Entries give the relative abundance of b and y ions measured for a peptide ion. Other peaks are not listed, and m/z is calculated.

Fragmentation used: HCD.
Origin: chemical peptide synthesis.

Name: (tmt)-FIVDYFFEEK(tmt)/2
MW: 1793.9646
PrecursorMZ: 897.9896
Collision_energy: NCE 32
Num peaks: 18
376.276 380 y1
377.239 659 b1
490.323 569 b2
505.318 340 y2
589.391 360 b3
634.361 210 y3
704.418 999 b4
781.429 300 y4
867.481 300 b5
928.498 310 y5
1014.550 270 b6
1091.561 679 y6
1161.618 120 b7
1206.588 380 y7
1290.661 160 b8
1305.656 400 y8
1418.740 260 y9
1419.703 240 b9

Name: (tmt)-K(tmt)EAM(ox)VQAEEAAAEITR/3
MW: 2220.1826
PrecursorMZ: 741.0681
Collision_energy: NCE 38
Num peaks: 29
175.119 658 y1
276.167 158 y2
294.218 134 b1²⁺
358.739 743 b2²⁺
389.251 439 y3
394.258 999 b3²⁺
467.775 658 b4²⁺
517.309 195 b5²⁺
518.293 158 y4
581.339 390 b6²⁺
587.428 97 b1
589.330 256 y5
616.857 171 b7²⁺
660.367 353 y6
681.379 146 b8²⁺
716.471 110 b2
731.405 597 y7
745.900 231 b9²⁺
781.418 122 b10²⁺
787.508 146 b3
816.937 61 b11²⁺
852.456 24 b12²⁺
860.447 426 y8
916.977 24 b13²⁺
934.543 37 b4
989.490 378 y9
1060.527 560 y10
1188.585 231 y11
1287.654 110 y12

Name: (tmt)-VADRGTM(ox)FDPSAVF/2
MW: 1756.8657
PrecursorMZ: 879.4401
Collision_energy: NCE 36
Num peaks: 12
166.086 86 y1
265.155 86 y2
329.239 114 b1
400.276 57 b2
515.303 200 b3
520.277 57 y5
619.805 999 b9²⁺
668.332 29 b10²⁺
711.848 143 b11²⁺
747.366 171 b12²⁺
796.901 57 b13²⁺
1238.604 29 b9

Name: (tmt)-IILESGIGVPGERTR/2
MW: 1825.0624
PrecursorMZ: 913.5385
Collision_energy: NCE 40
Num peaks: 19
175.119 210 y1
276.167 110 y2
343.254 999 b1
432.268 90 y3
456.338 629 b2
569.422 290 b3
698.465 240 b4
715.385 150 y6
742.415 30 y14²⁺
785.497 140 b5
814.453 20 y7
842.518 220 b6
871.474 70 y8
955.603 120 b7
1012.624 270 b8
1128.612 120 y11
1257.655 50 y12
1370.739 50 y13
1483.823 50 y14

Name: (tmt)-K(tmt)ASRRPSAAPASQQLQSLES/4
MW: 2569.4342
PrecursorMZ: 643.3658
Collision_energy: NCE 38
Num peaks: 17
106.050 60 y1
235.092 40 y2
461.958 20 b9³⁺
494.309 20 b10³⁺
517.988 130 b11³⁺
529.353 10 b5²⁺
546.998 210 b12³⁺
589.685 500 b13³⁺
632.371 999 b14³⁺
656.914 10 b8²⁺
670.065 270 b15³⁺
712.752 200 b16³⁺
741.762 90 b17³⁺
819.994 40 b12²⁺
884.023 120 b13²⁺
948.052 110 b14²⁺
1004.594 30 b15²⁺

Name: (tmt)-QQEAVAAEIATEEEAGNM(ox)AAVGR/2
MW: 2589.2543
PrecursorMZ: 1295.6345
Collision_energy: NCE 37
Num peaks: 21
175.119 140 y1
232.140 110 y2
331.209 100 y3
358.229 589 b1
402.246 90 y4
473.283 170 y5
486.287 430 b2
615.330 819 b3
686.367 999 b4
785.435 809 b5
791.383 40 y8
856.473 549 b6
862.420 40 y9
927.510 410 b7
1056.552 569 b8
1169.636 200 b9
1240.673 110 b10
1341.721 40 b11
1421.633 30 y14
1799.886 20 b15
1805.833 20 y18